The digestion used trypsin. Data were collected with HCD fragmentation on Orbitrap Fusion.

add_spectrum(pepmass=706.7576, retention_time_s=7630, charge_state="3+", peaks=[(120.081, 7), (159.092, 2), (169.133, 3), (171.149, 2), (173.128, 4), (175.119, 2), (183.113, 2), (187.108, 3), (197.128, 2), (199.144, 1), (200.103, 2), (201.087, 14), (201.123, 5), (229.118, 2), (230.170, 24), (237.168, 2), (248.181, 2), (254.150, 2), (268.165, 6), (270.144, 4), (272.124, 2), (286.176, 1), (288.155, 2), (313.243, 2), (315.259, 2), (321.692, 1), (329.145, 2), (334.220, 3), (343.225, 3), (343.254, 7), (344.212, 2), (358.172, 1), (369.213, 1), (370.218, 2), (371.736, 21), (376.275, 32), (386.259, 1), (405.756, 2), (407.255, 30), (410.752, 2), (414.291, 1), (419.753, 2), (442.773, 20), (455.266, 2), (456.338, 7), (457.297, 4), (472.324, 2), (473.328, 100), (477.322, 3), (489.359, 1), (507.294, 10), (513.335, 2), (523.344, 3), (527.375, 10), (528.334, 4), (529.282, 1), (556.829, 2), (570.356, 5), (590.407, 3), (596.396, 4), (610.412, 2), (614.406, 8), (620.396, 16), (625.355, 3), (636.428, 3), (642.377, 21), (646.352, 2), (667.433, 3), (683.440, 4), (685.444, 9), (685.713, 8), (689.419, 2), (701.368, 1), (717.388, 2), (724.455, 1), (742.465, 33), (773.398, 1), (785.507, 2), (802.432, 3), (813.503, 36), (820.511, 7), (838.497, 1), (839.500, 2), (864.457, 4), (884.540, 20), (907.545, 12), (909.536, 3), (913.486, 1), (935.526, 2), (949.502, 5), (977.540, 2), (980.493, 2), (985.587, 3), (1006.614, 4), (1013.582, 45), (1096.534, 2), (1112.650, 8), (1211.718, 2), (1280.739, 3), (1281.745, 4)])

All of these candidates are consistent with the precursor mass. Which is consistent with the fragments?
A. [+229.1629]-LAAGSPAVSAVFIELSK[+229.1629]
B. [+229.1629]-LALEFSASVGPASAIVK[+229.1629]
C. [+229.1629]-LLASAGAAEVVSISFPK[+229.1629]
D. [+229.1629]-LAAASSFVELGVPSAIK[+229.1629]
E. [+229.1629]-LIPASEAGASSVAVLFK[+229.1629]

The answer is [+229.1629]-LLASAGAAEVVSISFPK[+229.1629], option C. Looking at matched b and y ions, we get 3 for A, 4 for B, 18 for C, 4 for D and 5 for E.

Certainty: 0.99
Matched peaks: 473.33 = y2; 1013.58 = b9; 813.50 = b7; 742.47 = b6; 376.28 = y1; 230.17 = cleaved tag; 884.54 = b8; 620.40 = y3; 201.09 = int(AE); 907.55 = y6; 527.38 = b3; 685.44 = b5; 614.41 = b4; 1112.65 = b10; 456.34 = b2; 343.25 = b1; 820.51 = y5; 120.08 = imm(F); 268.17 = int(VVS-18); 201.12 = int(SI); 1006.61 = y7; 596.40 = b4-18; 1281.75 = b12-18 iso1; 173.13 = int(SI-28); 270.14 = int(SIS-18); 1280.74 = b12-18; 985.59 = a9; 667.43 = b5-18; 187.11 = int(VS); 237.17 = y2^2; 288.16 = int(SIS); 315.26 = a1; 1211.72 = b11; 785.51 = a7; 229.12 = int(EV); 171.15 = int(VV-28); 689.42 = y4-18; 272.12 = int(AAE); 200.10 = int(AGA); 183.11 = int(SI-18); 329.15 = int(GAAE); 199.14 = int(VV); 724.46 = b6-18; 286.18 = int(VVS)